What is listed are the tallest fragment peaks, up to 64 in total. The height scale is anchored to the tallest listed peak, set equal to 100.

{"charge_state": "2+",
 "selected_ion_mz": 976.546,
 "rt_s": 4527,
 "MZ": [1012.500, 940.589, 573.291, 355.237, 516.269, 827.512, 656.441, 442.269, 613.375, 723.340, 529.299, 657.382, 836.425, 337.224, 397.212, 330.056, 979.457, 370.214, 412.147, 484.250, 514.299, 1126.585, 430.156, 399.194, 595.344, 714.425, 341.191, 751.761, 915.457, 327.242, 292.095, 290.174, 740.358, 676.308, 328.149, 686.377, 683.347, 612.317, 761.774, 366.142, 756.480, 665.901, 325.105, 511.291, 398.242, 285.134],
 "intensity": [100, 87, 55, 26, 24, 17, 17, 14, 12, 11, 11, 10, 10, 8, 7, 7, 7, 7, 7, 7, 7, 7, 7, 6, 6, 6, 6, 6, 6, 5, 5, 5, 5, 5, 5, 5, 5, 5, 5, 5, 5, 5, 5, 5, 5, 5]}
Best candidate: AGGVKTVTLIPGDGIGPEISA - secure
Modified residues: none; Calculated mass: 1951.0626 Da; Matched intensity: 56%; Bonds covered: 10 of 20; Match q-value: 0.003; From protein: Isocitrate dehydrogenase [NAD] subunit alpha, mitochondrial (Cadr_000026207, A0A5N4CE67); Location: 28-48; Protein's organism: Camelus dromedarius; Order not fixed by the main ion series: A1-T6, G12-G14, P17-E18, I19-A21
Peak assignments: 290.17: y3+; 397.21: int(IGPE); 514.30: b6+; 516.27: y5+; 573.29: y6+; 613.38: b7+; 686.38: y7+; 714.43: b8+; 827.51: b9+; 915.46: y10+; 940.59: b10+; 1012.50: y11+

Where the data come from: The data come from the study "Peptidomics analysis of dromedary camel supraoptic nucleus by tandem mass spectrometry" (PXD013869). The biological material was derived from Camelus dromedarius. Sample conditions: run type: fraction series; material: supraoptic nucleus; setting: winter; extract: aqueous 2,5-dihydroxybenzoic acid extract, C18 HPLC fraction. Measurement was carried out with no protease digestion. Spectra from impact HD.